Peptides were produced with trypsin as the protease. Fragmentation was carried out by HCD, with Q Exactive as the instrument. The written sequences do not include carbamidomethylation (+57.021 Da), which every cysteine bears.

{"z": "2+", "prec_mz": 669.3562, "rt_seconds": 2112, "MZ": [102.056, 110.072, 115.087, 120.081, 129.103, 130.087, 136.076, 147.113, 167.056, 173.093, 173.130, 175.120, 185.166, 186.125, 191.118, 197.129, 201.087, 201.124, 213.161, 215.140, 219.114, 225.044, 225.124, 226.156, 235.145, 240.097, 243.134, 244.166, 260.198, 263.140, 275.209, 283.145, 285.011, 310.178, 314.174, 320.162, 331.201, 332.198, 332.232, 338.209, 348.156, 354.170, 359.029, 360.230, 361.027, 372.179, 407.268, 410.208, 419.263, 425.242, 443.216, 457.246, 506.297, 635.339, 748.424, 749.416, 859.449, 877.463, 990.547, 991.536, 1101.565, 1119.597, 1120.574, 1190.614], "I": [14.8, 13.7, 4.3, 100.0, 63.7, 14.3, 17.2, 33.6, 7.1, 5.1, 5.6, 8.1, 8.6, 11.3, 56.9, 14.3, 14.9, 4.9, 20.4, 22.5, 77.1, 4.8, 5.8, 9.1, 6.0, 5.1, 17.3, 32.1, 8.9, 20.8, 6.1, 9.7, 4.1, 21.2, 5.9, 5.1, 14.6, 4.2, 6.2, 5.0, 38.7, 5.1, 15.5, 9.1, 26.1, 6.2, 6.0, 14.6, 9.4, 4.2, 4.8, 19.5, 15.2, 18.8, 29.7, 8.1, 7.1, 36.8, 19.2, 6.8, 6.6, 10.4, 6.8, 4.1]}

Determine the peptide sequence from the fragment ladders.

Precursor m/z 669.3562 at 2+ works out to 1336.698 Da neutral mass.

From the C-terminus, the y series, with water plus one proton (19.018) as its origin:
y1 147.113: +128.095 = K
y2 275.209: +128.096 = K
y3 332.232: +57.023 = G
y4 419.263: +87.031 = S
y5 506.297: +87.034 = S
y6 635.339: +129.042 = E
y7 748.424: +113.085 = L/I
y8 877.463: +129.039 = E
y9 990.547: +113.084 = L/I
y10 1119.597: +129.050 = E
Between the last y ion and the whole peptide (MH+): 218.11 = a gap that fits A + F (order open)

b series, reading in from the N-terminus, initial value a proton (1.007):
b2 219.114: +218.107 = a gap that fits A + F (order open)
b3 348.156: +129.042 = E

The steps fix [218.107]ELELESSGKK, where a mass stands for residues that they leave open. Any L could be I.

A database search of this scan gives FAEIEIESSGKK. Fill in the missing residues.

Gap 218.107 -> FA (218.106)
Total: 1336.687 Da calculated, 1336.698 Da from the precursor.

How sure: high
Ions assigned:
102.06: immonium E
120.08: immonium F
129.10: y1-H2O
130.09: y1-NH3
147.11: y1
173.09: AE-CO internal
186.13: GK internal
191.12: a2
201.09: AE internal
215.14: EI-CO internal
219.11: b2
225.12: EI-H2O internal
243.13: EI internal
275.21: y2
314.17: AEI internal
320.16: a3
332.23: y3
348.16: b3
354.17: EIE-H2O internal
372.18: EIE internal
419.26: y4
443.22: AEIE internal
506.30: y5
635.34: y6
748.42: y7
859.45: y8-H2O
877.46: y8
990.55: y9
1119.60: y10